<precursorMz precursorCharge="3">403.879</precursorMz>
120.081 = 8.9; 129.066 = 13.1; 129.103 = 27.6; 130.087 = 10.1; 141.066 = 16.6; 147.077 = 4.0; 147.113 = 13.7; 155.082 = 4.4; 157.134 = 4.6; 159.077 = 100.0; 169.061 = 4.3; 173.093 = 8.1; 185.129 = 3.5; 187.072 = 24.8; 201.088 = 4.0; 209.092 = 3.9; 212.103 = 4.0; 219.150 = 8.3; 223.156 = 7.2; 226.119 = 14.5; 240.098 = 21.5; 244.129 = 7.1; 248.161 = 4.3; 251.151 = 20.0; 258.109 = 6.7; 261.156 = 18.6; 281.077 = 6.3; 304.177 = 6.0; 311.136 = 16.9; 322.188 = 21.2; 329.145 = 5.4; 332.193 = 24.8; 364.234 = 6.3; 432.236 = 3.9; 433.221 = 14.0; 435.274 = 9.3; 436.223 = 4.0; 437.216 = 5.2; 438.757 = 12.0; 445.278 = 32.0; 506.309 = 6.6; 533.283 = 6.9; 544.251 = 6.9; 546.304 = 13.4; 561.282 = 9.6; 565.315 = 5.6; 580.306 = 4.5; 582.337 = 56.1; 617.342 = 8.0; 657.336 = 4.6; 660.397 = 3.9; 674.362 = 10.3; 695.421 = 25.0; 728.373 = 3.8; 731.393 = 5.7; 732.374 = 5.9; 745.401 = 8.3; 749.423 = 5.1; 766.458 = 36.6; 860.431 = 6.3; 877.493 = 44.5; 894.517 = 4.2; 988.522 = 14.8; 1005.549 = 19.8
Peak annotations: 147.11 (y_1+); 261.16 (y_2+); 332.19 (y_3+); 445.28 (y_4+); 582.34 (y_5+); 695.42 (y_6+); 766.46 (y_7+); 894.52 (y_8+); 187.07 (b_2+); 129.10 (y_1-H2O+); 130.09 (y_1-NH3+); 244.13 (y_2-NH3+); 565.32 (y_5-NH3+); 877.49 (y_8-NH3+); 1005.55 (y_9-H2O+); 169.06 (b_2-H2O+); 860.43 (b_8-H2O+); 159.08 (a_2+); 157.13 (internal-AL-CO); 173.09 (internal-AE-CO); 185.13 (internal-AL); 201.09 (internal-AE); 223.16 (internal-LH-CO); 240.10 (internal-EQ-H2O); 251.15 (internal-LH); 258.11 (internal-EQ); 311.14 (internal-AEQ-H2O); 322.19 (internal-ALH); 329.15 (internal-AEQ); 364.23 (internal-LHL); 435.27 (internal-ALHL)
Interpretation: DAEQALHLANK
Confidence: 0.99
PTMs: none
Elemental formula: C51H84N16O18
Matched intensity: 70%
Precursor neutral mass: 1208.615 Da
Residues the ladder does not order: D1-A2

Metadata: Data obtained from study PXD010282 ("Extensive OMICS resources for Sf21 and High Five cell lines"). The study's record names Spodoptera frugiperda and Trichoplusia ni. Digestion: trypsin. Multiply charged fragments may be listed at their singly charged m/z, since the data were charge-deconvoluted.